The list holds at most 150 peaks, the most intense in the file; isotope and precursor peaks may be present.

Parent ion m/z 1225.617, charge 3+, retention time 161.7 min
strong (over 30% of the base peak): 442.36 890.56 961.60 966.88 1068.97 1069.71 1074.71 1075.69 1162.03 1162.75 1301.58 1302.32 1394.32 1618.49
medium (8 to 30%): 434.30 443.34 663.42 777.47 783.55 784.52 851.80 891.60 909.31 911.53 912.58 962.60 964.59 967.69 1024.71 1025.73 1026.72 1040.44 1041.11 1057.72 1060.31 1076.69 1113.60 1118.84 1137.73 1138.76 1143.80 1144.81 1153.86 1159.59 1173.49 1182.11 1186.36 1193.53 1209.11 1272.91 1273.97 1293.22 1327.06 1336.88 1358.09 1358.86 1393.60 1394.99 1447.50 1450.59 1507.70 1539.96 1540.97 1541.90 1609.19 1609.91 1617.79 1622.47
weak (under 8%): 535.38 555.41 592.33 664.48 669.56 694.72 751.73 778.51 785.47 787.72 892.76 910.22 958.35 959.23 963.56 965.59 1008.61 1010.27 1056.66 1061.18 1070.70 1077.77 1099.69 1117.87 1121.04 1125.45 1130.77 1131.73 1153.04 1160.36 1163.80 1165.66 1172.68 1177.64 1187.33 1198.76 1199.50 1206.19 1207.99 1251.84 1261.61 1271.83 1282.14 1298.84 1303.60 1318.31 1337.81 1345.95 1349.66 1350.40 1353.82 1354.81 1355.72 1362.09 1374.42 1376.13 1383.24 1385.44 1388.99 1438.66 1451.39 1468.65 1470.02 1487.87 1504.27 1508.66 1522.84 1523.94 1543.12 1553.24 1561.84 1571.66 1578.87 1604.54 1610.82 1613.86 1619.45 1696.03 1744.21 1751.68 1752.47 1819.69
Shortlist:
  (+304.21)-ETGANLAIC(+47.98)QWGFDDEANHLLLQNNLPAVR, probability 85%
Modifications: a TMTpro tag on the N-terminus and trioxidation on C9
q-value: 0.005
Source protein: T-complex protein 1 subunit epsilon (CCT5, P48643)
Residues: 294-323
Organism: Homo sapiens
Observed mass: 3673.829 Da
Annotated peaks:
434.30	b(1)
442.36	y(4)
443.34	y(4) M+1
535.38	b(2)
555.41	y(5)
592.33	b(3)
663.42	b(4)
664.48	b(4) M+1
669.56	y(6)
777.47	b(5)
778.51	b(5) M+1
783.55	y(7)
784.52	y(7) M+1
851.80	y(15)^2
890.56	b(6)
891.60	b(6) M+1
909.31	y(16)^2
911.53	y(8)
961.60	b(7)
962.60	b(7) M+1
966.88	y(17)^2 or y(25)^3
1024.71	y(9)
1025.73	y(9) M+1
1040.44	y(18)^2
1056.66	b(8)-18
1057.72	b(8)-17
1068.97	y(19)^2
1074.71	b(8)
1075.69	b(8) M+1
1137.73	y(10)
1138.76	y(10) M+1
1162.03	y(20)^2
1301.58	y(22)^2
1353.82	b(10)
1354.81	b(10) M+1
1358.09	y(23)^2
1393.60	y(24)^2
1522.84	b(11)-17
1523.94	b(11)-17 M+1
1539.96	b(11)
1540.97	b(11) M+1
1578.87	b(12)-18

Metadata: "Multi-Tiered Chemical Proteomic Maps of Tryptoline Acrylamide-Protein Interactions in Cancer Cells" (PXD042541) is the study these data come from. Origin (species): Homo sapiens. Digest: trypsin. The fragmentation method was CID. The fragment scans are low resolution (about ±0.5 m/z).